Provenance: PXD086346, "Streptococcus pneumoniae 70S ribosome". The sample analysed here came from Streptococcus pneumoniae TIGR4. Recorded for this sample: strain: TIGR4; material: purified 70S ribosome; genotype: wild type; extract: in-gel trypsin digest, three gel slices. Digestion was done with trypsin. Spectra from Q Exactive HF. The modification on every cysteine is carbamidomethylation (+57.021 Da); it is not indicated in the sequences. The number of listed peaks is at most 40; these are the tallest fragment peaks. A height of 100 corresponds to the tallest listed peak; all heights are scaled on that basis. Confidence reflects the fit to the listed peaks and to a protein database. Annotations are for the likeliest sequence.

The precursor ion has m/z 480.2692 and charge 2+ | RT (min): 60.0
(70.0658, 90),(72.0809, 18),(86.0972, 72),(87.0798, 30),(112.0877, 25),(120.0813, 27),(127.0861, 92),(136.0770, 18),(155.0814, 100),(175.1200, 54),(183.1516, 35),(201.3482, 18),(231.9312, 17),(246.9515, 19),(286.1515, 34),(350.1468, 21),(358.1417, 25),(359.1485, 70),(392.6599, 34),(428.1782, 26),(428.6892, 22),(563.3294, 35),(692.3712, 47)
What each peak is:
- Imm-P, 70.07
- Imm-L/I, 86.10
- Imm-R-NH3, 112.09
- Imm-F, 120.08
- a2+, 127.09
- b2+, 155.08
- y1+, 175.12
- y4+, 563.33
- y5+, 692.37
First choice: GPIEFQIR [very strong]
Mods: none
Error: +0.2 ppm
Share of listed intensity explained: 58%
Bond coverage: 4 of 7
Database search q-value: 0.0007
Protein: GTP diphosphokinase (relA, A0A0H2UR16)
Position in protein: 320-327
Species: Streptococcus pneumoniae
Order taken from the database: G1-P2, F5-I7